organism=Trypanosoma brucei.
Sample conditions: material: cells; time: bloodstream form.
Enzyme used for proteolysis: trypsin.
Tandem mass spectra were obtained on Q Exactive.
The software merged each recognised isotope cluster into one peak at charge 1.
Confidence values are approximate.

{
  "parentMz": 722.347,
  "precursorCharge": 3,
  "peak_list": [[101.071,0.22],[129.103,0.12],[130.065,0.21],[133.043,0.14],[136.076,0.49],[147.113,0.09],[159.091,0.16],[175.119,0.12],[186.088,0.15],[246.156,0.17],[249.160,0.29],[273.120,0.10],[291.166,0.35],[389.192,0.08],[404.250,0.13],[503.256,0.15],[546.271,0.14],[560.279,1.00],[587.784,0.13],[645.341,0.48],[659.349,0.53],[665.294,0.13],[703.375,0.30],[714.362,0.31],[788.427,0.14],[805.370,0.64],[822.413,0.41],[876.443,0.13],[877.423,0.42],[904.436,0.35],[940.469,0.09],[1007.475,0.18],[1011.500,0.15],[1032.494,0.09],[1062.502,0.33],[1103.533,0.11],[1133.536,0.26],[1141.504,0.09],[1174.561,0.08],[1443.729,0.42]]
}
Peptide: M[Oxidation]REIVC[Carbamidomethyl]VQAGQC[Propionamide]GNQIGSK [fairly confident, 90%]
Mods: oxidation on M1, carbamidomethylation on C6 and propionamide on C12; Share of listed intensity explained: 44%; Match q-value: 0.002; Neutral mass: 2164.019 Da; Order taken from the database: M1-I4, G10-Q11, G13-Q15, G17-S18
Labelled peaks: {"101.071": "Q immonium", "129.103": "y1-H2O", "133.043": "C(cam) immonium", "147.113": "y1", "291.166": "y3", "404.250": "y4", "546.271": "b4", "645.341": "b5", "703.375": "y7", "805.370": "b6", "876.443": "a7", "877.423": "y8", "904.436": "b7", "1032.494": "b8", "1062.502": "y10", "1103.533": "b9", "1133.536": "y11"}